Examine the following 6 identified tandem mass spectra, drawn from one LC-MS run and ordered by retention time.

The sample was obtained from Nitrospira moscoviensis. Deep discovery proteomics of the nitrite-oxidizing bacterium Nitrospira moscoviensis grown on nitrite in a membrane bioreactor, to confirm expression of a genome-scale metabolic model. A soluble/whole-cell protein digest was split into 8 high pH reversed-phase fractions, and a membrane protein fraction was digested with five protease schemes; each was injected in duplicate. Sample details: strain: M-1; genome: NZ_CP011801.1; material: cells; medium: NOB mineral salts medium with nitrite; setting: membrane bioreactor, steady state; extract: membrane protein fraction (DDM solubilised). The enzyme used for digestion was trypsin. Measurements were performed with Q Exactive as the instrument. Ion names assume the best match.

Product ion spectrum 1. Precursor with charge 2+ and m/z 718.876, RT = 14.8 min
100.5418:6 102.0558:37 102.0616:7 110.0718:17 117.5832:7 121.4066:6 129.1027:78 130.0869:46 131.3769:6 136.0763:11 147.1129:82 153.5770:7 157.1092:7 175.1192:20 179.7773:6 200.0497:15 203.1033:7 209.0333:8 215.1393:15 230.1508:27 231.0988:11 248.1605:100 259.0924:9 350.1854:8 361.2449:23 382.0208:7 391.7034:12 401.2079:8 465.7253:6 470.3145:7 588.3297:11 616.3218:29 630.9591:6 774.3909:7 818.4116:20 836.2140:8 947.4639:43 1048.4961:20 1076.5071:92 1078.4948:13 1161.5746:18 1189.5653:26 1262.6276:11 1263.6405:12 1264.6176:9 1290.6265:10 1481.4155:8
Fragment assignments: y1 = 147.1129, y2 = 248.1605, y3 = 361.2449, b6 = 616.3218, b8 = 818.4116, b9 = 947.4639, b10 = 1076.5071, b12 = 1290.6265, y1-H2O = 129.1027, y1-NH3 = 130.0869, y2-H2O = 230.1508, y12-H2O = 1262.6276, b7-H2O(2+) = 350.1854, b9-NH3(2+) = 465.7253, a6 = 588.3297, internal-TT = 203.1033, internal-LT = 215.1393, internal-TE = 231.0988, internal-EE = 259.0924, immonium E = 102.0558, y12-H2O 13C = 1263.6405
Leading candidate: RGMTAVTTEELTK
Reliability: very high, 99%

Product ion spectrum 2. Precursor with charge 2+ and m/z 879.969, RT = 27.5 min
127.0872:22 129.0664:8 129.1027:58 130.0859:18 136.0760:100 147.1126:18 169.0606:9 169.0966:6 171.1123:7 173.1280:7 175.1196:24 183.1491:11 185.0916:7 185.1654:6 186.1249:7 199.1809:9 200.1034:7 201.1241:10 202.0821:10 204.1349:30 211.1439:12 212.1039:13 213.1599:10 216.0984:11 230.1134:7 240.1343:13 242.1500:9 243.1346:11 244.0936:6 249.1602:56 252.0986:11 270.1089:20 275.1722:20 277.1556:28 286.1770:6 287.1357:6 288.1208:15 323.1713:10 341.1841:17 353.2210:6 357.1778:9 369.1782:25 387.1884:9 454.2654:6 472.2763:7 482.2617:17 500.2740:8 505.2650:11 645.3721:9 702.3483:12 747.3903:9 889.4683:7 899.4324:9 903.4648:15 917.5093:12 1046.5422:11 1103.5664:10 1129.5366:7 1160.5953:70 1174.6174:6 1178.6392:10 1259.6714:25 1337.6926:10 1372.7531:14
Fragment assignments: y1 = 175.1196, y7 = 645.3721, y9 = 903.4648, y11 = 1103.5664, y12 = 1160.5953, y13 = 1259.6714, y14 = 1372.7531, b3 = 288.1208, b4 = 387.1884, b5 = 500.2740, b2-H2O = 169.0606, b3-H2O = 270.1089, b4-H2O = 369.1782, b5-H2O = 482.2617, a5 = 472.2763, internal-GAA = 200.1034, internal-AGT-H2O = 212.1039, internal-AGT = 230.1134
Leading candidate: EGTVLVGTVEEGAAGTLR
Reliability: high, 90%

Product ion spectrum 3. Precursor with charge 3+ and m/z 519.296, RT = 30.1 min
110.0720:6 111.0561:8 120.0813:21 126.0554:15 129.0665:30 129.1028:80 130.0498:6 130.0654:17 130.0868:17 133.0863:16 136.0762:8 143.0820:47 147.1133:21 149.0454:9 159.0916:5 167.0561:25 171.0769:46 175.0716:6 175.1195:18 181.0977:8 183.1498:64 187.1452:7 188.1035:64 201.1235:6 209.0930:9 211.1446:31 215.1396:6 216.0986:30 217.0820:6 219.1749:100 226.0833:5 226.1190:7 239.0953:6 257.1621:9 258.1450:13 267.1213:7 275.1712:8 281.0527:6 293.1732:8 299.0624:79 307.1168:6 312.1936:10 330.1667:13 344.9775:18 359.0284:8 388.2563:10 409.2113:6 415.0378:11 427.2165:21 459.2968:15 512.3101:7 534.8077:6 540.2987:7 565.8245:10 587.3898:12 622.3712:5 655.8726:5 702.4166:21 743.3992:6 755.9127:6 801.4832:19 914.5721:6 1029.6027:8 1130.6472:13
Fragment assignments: y1 = 147.1133, y2 = 275.1712, y3 = 388.2563, y4 = 459.2968, y5 = 587.3898, y6 = 702.4166, y7 = 801.4832, y8 = 914.5721, y9 = 1029.6027, y10 = 1130.6472, y10(2+) = 565.8245, y11(2+) = 622.3712, b2 = 216.0986, y1-H2O = 129.1028, y1-NH3 = 130.0868, y2-H2O = 257.1621, y2-NH3 = 258.1450, b4-NH3 = 409.2113, b10-H2O(2+) = 540.2987, a2 = 188.1035, internal-TPL = 312.1936, internal-LTD = 330.1667, internal-PLTD = 427.2165
Leading candidate: NTPLTDIVDKALQK
Reliability: very high, 99%

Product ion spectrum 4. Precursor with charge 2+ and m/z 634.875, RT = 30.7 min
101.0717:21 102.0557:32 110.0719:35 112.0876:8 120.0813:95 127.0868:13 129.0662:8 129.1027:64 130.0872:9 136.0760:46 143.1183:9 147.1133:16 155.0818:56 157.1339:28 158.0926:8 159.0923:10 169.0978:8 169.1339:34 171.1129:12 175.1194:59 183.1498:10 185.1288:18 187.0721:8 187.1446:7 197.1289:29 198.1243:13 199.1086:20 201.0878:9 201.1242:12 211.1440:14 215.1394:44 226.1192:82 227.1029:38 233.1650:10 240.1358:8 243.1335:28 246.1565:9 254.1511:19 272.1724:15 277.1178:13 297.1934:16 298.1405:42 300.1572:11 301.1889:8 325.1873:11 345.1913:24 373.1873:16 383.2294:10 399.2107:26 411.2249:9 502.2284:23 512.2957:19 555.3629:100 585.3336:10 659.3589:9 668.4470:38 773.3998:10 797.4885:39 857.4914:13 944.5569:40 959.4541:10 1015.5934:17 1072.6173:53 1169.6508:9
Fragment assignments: y1 = 175.1194, y2 = 246.1565, y5 = 555.3629, y6 = 668.4470, y7 = 797.4885, y8 = 944.5569, y9 = 1015.5934, y10 = 1072.6173, y11(2+) = 585.3336, b2 = 197.1289, b3 = 254.1511, b4 = 325.1873, y1-NH3 = 158.0926, a2 = 169.1339, a4 = 297.1934, internal-PGA = 226.1192, internal-PGAF = 373.1873, internal-PGAFE = 502.2284, immonium E = 102.0557, immonium R-NH3 = 112.0876, immonium F = 120.0813
Leading candidate: VPGAFEIPLVAR
Reliability: very high, 99%

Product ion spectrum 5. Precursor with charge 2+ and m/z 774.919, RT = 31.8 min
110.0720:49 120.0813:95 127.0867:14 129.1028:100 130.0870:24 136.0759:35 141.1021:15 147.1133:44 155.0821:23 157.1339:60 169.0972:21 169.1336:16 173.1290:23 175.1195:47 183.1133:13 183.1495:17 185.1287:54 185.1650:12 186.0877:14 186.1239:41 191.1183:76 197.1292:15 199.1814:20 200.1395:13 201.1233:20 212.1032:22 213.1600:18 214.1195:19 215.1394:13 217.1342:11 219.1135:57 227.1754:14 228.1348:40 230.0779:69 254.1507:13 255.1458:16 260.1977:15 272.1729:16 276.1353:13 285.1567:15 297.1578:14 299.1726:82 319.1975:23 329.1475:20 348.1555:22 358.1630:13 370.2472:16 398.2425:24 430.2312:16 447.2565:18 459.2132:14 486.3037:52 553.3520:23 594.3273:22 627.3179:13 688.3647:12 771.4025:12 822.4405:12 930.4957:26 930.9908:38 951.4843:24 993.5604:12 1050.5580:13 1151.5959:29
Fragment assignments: y1 = 147.1133, y3 = 319.1975, y4 = 447.2565, y5 = 594.3273, y7 = 822.4405, y8 = 951.4843, y9 = 1050.5580, y10 = 1151.5959, b2 = 185.1287, b3 = 299.1726, b4 = 398.2425, y1-H2O = 129.1028, y1-NH3 = 130.0870, y4-NH3 = 430.2312, a2 = 157.1339, a4 = 370.2472, internal-VEE = 358.1630, internal-TVEE = 459.2132, immonium F = 120.0813
Leading candidate: ALNVTVEEVFQATK
Reliability: very high, 99%

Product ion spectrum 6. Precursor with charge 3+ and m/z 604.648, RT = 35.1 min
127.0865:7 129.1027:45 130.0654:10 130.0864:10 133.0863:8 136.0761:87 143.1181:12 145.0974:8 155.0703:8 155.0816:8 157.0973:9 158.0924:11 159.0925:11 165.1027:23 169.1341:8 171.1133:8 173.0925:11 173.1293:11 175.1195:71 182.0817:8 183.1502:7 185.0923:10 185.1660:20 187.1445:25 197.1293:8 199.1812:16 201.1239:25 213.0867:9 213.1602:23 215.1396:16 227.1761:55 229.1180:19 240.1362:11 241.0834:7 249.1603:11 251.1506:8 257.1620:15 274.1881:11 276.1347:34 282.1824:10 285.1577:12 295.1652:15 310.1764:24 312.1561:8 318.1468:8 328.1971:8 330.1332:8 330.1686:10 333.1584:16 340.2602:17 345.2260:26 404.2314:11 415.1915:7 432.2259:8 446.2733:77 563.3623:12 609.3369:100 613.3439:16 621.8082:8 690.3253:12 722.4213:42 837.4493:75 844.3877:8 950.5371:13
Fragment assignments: y1 = 175.1195, y2 = 274.1881, y3 = 345.2260, y4 = 446.2733, y5 = 609.3369, y6 = 722.4213, y7 = 837.4493, y8 = 950.5371, b2 = 276.1347, b3 = 333.1584, b4 = 432.2259, y1-NH3 = 158.0924, y2-NH3 = 257.1620, y3-NH3 = 328.1971, b8-H2O = 844.3877, a4 = 404.2314, internal-GV-CO = 129.1027, internal-AV-CO = 143.1181, internal-AT-CO = 145.0974, internal-AT-H2O = 155.0816, internal-GV = 157.0973, internal-AV = 171.1133, internal-AT = 173.0925, internal-TL-CO = 187.1445, internal-TL-H2O = 197.1293, internal-VE-CO = 201.1239, internal-TL = 215.1396, internal-VE = 229.1180, internal-QGV = 285.1577, internal-TLD-H2O = 312.1561, internal-EEA = 330.1332, internal-TLD = 330.1686, immonium Y = 136.0761
Leading candidate: FQGVEEATLDLYTAVR
Reliability: very high, 99%